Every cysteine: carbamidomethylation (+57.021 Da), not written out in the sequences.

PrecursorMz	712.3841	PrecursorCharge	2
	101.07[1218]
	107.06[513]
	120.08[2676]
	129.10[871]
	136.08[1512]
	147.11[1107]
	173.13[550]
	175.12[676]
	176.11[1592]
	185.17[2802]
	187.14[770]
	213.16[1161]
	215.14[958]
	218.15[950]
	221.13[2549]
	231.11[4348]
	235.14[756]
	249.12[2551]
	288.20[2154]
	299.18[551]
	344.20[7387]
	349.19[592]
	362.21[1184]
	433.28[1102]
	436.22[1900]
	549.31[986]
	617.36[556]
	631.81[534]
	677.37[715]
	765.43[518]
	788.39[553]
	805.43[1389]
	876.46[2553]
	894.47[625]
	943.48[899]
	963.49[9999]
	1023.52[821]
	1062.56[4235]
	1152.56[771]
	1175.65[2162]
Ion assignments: 101.07 -> imm Q, 120.08 -> imm F, 129.10 -> y1-18, 147.11 -> y1, 185.17 -> internal-LV-28, 187.14 -> internal-TL-28, 213.16 -> internal-LV, 215.14 -> internal-TL, 218.15 -> y2, 221.13 -> a2, 231.11 -> b2-18, 249.12 -> b2, 344.20 -> b3-18, 349.19 -> y3, 362.21 -> b3, 436.22 -> y4, 549.31 -> y5, 788.39 -> y7-17, 805.43 -> y7, 876.46 -> y8, 963.49 -> y9, 1062.56 -> y10, 1175.65 -> y11
Sequence: FTLVSAQQLSMAK (0.99)
PTMs: none | Chemical formula: C63H106N16O19S | Precursor mass error: -0.3 ppm | Share of listed intensity explained: 79% | Backbone bonds with an ion: 10 of 12 | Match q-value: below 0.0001 | Protein match: Penicillin-binding protein activator LpoB (lpoB, P0AB39) | Neutral mass: 1422.754 Da

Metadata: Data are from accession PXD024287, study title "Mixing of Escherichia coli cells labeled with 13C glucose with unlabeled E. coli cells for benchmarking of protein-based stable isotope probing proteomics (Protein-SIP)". The origin of the sample is Escherichia coli. Benchmark for protein-based stable isotope probing (Protein-SIP) algorithms. Escherichia coli was grown to near-complete labeling on M9 glucose in which 1% or 10% of the glucose was single-carbon (13C2) or fully labeled (13C1-6) 13C glucose, in triplicate cultures. Labeled cells were then mixed with unlabeled cells at fixed ratios (50% to 99% unlabeled) to test quantification of partial labeling. Sample details: strain: K-12; material: cell pellet; medium: M9 minimal medium with glucose. Proteins were subjected to digestion with trypsin. Mass spectrometer: Q Exactive Plus. Fragmentation method: HCD.